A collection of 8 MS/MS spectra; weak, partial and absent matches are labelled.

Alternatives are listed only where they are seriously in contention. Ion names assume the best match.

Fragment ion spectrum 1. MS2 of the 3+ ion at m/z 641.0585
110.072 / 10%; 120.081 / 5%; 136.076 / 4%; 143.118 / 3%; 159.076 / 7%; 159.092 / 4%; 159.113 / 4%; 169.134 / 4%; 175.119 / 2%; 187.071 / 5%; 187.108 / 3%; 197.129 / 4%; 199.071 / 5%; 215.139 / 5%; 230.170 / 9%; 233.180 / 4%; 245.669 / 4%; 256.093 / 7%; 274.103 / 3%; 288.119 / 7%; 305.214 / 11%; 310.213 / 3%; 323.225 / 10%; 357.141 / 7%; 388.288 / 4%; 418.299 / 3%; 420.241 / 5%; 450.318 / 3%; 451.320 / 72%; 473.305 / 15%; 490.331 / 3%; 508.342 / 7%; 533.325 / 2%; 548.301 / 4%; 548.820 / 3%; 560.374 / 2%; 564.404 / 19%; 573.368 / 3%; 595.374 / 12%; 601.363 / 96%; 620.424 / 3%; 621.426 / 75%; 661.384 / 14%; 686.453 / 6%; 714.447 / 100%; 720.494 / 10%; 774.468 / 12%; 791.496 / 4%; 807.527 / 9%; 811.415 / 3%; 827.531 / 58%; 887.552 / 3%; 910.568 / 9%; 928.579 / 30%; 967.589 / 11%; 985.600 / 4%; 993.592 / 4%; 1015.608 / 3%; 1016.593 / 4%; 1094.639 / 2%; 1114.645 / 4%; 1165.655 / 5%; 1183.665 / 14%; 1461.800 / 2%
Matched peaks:
y1 +K(tmtpro)	451.320
y2 +I	564.404
y3 +G	621.426
y4 +V	720.494
y5 +S	807.527
y7 +GE	993.592
y8 +T	1094.639
b2 +(tmtpro)-PA	473.305
b3 +Q	601.363
b4 +I	714.447
b5 +L	827.531
b6 +T	928.579
b7 +G	985.600
b8 +E	1114.645
b6-H2O	910.568
b7-H2O	967.589
b9-H2O	1183.665
a3	573.368
a4	686.453
int. TG	159.076
int. SV-CO	159.113
int. GE	187.071
int. SV	187.108
int. LT-H2O	197.129
int. LT	215.139
int. GES-H2O	256.093
int. GES	274.103
int. TGE	288.119
cleaved tag	305.214
Proposed peptide: (tmtpro)-PAQILTGESVGIK(tmtpro) (0.99)
Mods: a TMTpro tag on the N-terminus and a TMTpro tag on K13
Taxon: Python bivittatus
Neutral mass: 1920.154 Da

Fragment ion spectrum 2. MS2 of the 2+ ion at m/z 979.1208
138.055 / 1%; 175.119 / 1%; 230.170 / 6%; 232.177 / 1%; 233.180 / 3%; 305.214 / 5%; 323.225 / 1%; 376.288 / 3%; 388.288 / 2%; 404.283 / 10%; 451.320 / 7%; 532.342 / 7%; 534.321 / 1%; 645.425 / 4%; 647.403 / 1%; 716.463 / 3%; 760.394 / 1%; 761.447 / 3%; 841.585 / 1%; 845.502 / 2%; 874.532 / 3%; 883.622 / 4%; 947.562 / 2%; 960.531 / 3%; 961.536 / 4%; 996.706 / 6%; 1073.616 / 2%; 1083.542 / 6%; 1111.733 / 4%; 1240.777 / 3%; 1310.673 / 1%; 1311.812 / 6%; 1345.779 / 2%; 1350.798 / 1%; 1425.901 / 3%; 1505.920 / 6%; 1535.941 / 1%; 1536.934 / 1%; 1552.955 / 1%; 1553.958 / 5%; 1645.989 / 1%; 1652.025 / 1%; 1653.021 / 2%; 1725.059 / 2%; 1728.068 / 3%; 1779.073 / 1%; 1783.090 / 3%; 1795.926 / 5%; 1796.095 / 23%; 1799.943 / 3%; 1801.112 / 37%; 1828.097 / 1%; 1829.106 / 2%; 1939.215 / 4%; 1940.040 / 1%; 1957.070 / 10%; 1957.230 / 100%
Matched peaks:
y1 +K(tmtpro)	451.320
y2 +K(tmtpro)	883.622
y3 +L	996.706
y4 +D	1111.733
y5 +E	1240.777
y6 +A	1311.812
y8 +QL	1552.955
b1 +(tmtpro)-V	404.283
b2 +Q	532.342
b3 +L	645.425
b4 +A	716.463
b5 +E	845.502
b6 +D	960.531
b7 +L	1073.616
b8 +K(tmtpro)	1505.920
y6-H2O++	647.403
y8-NH3	1535.941
a1	376.288
cleaved tag	305.214
b6 13C	961.536
y8-NH3 13C	1536.934
y8 13C	1553.958
Proposed peptide: (tmtpro)-VQLAEDLK(tmtpro)K(tmtpro) picked at isotope +1 (0.99)
Mods: a TMTpro tag on the N-terminus, a TMTpro tag on K8 and a TMTpro tag on K9
Taxon: Python bivittatus
Neutral mass: 1956.227 Da (M+1 peak)

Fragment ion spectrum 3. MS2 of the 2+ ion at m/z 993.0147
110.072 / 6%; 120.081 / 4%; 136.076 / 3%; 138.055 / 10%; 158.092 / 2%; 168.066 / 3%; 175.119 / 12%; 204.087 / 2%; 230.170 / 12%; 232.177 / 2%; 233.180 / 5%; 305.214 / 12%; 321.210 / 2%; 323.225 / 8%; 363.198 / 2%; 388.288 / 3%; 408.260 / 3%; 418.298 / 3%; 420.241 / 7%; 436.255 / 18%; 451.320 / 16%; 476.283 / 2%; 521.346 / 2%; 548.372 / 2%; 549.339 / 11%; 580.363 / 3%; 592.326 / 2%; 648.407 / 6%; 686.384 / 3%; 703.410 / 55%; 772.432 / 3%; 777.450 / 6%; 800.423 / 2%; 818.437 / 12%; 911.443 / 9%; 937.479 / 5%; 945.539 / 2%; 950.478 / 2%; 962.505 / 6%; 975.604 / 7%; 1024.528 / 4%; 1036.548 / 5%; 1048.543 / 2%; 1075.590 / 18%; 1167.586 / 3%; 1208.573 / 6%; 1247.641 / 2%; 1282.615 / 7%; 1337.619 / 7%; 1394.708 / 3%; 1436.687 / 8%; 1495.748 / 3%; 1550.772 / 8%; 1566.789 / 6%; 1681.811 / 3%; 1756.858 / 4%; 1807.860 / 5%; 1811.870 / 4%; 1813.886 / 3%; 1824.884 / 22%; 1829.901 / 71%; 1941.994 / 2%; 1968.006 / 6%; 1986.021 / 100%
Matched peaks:
y1 +R	175.119
y3 +ST	363.198
y4 +I	476.283
y6 +NI	703.410
y7 +N(deam)	818.437
y9 +VM	1048.543
y10 +C(cam)	1208.573
y11 +E	1337.619
y12 +V	1436.687
b1 +(tmtpro)-M	436.255
b2 +I	549.339
b3 +V	648.407
b4 +E	777.450
b5 +C(cam)	937.479
b6 +V	1036.548
b7 +M	1167.586
b8 +N(deam)	1282.615
y1-NH3	158.092
y6-NH3	686.384
y7-H2O	800.423
a1	408.260
a2	521.346
cleaved tag	305.214
Proposed peptide: (tmtpro)-MIVEC(cam)VMN(deam)NIISTR (0.99)
Mods: a TMTpro tag on the N-terminus, carbamidomethylation on C5 and deamidation on N8
Taxon: Python bivittatus
Neutral mass: 1984.015 Da

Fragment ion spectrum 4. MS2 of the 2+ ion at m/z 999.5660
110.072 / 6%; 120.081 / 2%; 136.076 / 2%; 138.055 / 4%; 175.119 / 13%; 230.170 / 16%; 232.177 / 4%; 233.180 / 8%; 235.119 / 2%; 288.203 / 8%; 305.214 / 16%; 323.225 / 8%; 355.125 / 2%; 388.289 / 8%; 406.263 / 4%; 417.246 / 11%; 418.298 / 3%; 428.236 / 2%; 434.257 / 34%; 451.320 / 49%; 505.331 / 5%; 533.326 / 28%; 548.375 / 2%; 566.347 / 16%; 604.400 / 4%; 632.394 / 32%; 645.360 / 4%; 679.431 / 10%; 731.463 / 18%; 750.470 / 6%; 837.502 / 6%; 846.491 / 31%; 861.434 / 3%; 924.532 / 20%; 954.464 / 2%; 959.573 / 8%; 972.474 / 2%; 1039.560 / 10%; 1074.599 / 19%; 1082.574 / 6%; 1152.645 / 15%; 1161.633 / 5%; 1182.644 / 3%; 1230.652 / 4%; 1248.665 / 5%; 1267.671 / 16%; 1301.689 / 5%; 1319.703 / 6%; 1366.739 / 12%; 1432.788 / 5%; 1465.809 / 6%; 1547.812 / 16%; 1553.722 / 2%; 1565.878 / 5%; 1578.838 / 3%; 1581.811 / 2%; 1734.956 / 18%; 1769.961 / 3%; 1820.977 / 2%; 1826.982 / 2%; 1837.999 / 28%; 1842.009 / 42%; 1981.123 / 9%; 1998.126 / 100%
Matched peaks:
y1 +K(tmtpro)	451.320
y2 +N(deam)	566.347
y3 +L	679.431
y4 +A	750.470
y5 +S	837.502
y6 +S	924.532
y7 +D	1039.560
y8 +L	1152.645
y9 +D	1267.671
y10 +V	1366.739
y11 +V	1465.809
b1 +(tmtpro)-E	434.257
b2 +V	533.326
b3 +V	632.394
b4 +V	731.463
b5 +D	846.491
b6 +L	959.573
b7 +D	1074.599
b8 +S	1161.633
b9 +S	1248.665
b10 +A	1319.703
b11 +L	1432.788
b12 +N(deam)	1547.812
b9-H2O	1230.652
b10-H2O	1301.689
a1	406.263
a2	505.331
a3	604.400
precursor	1998.126
cleaved tag	305.214
Proposed peptide: (tmtpro)-EVVVDLDSSALN(deam)K(tmtpro) (0.99)
Mods: a TMTpro tag on the N-terminus, deamidation on N12 and a TMTpro tag on K13
Taxon: Python bivittatus
Neutral mass: 1997.117 Da

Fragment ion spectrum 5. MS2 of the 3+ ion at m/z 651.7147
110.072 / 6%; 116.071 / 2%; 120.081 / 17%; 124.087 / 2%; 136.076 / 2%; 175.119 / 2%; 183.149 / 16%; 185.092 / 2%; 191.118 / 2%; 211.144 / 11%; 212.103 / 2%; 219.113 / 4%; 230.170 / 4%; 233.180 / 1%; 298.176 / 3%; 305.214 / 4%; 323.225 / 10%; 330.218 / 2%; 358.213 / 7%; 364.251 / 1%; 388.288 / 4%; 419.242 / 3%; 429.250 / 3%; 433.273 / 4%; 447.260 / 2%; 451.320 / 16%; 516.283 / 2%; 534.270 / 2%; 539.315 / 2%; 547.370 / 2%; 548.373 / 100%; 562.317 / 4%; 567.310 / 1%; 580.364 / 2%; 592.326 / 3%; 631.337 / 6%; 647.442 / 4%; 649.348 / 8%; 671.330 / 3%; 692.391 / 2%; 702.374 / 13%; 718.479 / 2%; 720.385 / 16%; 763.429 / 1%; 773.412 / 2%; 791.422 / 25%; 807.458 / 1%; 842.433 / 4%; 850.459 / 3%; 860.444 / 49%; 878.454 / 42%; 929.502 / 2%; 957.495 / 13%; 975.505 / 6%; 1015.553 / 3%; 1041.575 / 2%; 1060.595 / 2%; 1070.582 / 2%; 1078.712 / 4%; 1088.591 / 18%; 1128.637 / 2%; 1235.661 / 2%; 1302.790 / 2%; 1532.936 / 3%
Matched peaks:
y1 +K(tmtpro)	451.320
y2 +P	548.373
y3 +V	647.442
y4 +A	718.479
b1 +(tmtpro)-Q	433.273
b2 +E	562.317
b3 +S	649.348
b4 +A	720.385
b5 +A	791.422
b6 +S	878.454
b7 +P	975.505
b8 +I	1088.591
b9 +F	1235.661
b3-H2O	631.337
b4-H2O	702.374
b5-H2O	773.412
b6-H2O	860.444
b7-H2O	957.495
b8-H2O	1070.582
a4	692.391
a5	763.429
a6	850.459
a8	1060.595
int. PI-CO	183.149
int. SP	185.092
int. FA-CO	191.118
int. PI	211.144
int. FA	219.113
int. SPI	298.176
int. PIF	358.213
int. PIFA	429.250
imm. F	120.081
cleaved tag	305.214
Proposed peptide: (tmtpro)-QESAASPIFAVPK(tmtpro) (0.99)
Mods: a TMTpro tag on the N-terminus and a TMTpro tag on K13
Taxon: Python bivittatus
Neutral mass: 1952.122 Da

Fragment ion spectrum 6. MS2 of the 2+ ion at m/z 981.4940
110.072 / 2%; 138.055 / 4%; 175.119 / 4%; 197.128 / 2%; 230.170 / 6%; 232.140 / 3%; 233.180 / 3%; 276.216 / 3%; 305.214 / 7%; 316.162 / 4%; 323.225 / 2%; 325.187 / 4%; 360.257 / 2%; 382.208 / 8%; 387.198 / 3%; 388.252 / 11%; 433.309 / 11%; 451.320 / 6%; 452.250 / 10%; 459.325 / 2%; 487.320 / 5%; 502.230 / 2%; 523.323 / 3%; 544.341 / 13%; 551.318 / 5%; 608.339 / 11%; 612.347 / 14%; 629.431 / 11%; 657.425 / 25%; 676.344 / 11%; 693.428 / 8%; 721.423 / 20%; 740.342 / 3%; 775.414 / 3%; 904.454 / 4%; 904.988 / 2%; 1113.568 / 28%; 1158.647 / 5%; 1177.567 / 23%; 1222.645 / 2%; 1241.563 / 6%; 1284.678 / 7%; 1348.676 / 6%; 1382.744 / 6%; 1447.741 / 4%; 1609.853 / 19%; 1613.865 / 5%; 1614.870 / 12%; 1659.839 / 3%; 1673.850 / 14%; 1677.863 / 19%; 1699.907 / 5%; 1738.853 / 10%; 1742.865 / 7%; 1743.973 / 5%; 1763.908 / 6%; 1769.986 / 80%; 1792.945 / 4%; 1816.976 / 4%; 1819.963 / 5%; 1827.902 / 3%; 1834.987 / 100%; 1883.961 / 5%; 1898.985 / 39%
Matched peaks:
y1 +R	175.119
y2 +G	232.140
y6	740.342
y11	1241.563
b1 +(tmtpro)-M(ox)	452.250
b2 +V	551.318
b3 +G	608.339
b4 +I	721.423
b9	1222.645
y3-NH3	316.162
b2-CH4SO	487.320
b3-CH4SO	544.341
b4-CH4SO	657.425
b9-CH4SO	1158.647
a2	523.323
a4	693.428
cleaved tag	305.214
Proposed peptide: (tmtpro)-M(ox)VGIPAAFDM(diox)MLTGR (0.20) or (tmtpro)-M(ox)VGIPAAFDMM(diox)LTGR (0.20) or something unlisted (0.60)
The fragments leave the site open.
Neutral mass: 1960.973 Da

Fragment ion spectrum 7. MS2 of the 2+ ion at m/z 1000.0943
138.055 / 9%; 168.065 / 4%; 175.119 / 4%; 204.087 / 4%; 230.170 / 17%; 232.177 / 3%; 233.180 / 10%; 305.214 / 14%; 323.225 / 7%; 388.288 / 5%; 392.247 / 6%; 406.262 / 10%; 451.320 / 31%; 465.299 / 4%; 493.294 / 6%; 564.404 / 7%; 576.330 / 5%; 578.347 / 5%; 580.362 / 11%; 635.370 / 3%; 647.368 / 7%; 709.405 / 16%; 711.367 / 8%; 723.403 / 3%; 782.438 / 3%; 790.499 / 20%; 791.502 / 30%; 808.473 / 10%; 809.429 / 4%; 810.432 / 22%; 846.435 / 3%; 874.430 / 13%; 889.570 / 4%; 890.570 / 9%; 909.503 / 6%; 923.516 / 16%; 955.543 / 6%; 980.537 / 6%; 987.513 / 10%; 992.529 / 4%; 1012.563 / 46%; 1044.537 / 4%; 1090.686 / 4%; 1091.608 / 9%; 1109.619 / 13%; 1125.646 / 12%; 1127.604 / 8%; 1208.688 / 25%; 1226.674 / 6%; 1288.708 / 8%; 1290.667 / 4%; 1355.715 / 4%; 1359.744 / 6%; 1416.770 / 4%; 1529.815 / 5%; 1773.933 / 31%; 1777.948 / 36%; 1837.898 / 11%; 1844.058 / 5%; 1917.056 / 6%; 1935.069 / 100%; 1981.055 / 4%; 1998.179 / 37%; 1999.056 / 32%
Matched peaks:
y1 +K(tmtpro)	451.320
y2 +L	564.404
y4 +PE	790.499
y5 +V	889.570
b1 +(tmtpro)-S	392.247
b3 +SV	578.347
b4 +G	635.370
b6 +SS	809.429
cleaved tag	305.214
y4 13C	791.502
b6 13C	810.432
y5 13C	890.570
Proposed peptide: (tmtpro)-SSVGSSVTVVPELK(tmtpro) picked at isotope +2 (0.85) or something unlisted (0.15)
Mods: a TMTpro tag on the N-terminus and a TMTpro tag on K14
Taxon: Python bivittatus
Neutral mass: 1998.174 Da (M+2 peak)

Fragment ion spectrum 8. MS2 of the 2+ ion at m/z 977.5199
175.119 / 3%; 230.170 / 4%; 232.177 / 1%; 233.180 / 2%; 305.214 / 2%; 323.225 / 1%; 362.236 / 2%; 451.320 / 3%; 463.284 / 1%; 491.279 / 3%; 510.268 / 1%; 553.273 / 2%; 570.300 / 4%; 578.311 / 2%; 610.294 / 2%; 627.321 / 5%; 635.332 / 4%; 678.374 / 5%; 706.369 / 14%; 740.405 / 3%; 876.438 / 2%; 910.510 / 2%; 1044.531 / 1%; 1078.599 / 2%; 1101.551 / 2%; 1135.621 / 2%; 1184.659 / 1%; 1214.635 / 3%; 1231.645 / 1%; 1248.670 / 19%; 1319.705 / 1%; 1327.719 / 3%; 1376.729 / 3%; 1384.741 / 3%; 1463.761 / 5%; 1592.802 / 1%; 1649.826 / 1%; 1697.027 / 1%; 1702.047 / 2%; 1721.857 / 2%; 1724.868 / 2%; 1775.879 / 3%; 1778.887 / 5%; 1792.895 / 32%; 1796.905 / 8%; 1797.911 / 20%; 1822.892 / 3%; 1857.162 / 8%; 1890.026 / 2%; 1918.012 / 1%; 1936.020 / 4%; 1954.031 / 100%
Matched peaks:
y1 +R	175.119
y5	570.300
y6 +G	627.321
y7 +L	740.405
y9 +GI	910.510
y11 +PA	1078.599
y12 +G	1135.621
y13 +P(ox)	1248.670
y14 +A	1319.705
y15 +G	1376.729
y16 +S	1463.761
y17 +E	1592.802
b1 +(tmtpro)-G	362.236
b2 +E	491.279
b3 +S	578.311
b4 +G	635.332
b5 +A	706.369
b7 +P(ox)G	876.438
b9 +PA	1044.531
b10 +G	1101.551
b11 +I	1214.635
b12 +L	1327.719
b13 +G	1384.741
y5-NH3	553.273
y6-NH3	610.294
y13-NH3	1231.645
a2	463.284
a5	678.374
precursor	1954.031
cleaved tag	305.214
Proposed peptide: (tmtpro)-GESGAP(ox)GPAGILGPP(ox)GQR (0.70) or something unlisted (0.30)
Neutral mass: 1953.025 Da

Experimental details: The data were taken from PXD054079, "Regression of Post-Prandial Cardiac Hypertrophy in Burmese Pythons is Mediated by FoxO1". Derived from Python bivittatus. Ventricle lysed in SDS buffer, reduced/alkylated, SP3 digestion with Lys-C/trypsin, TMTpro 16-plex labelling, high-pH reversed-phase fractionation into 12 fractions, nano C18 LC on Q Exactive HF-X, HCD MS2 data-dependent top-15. Proteolytic enzyme: trypsin. Acquisition instrument: Q Exactive HF-X. Where isotope peaks gave a fragment's charge, it was converted to its singly charged m/z.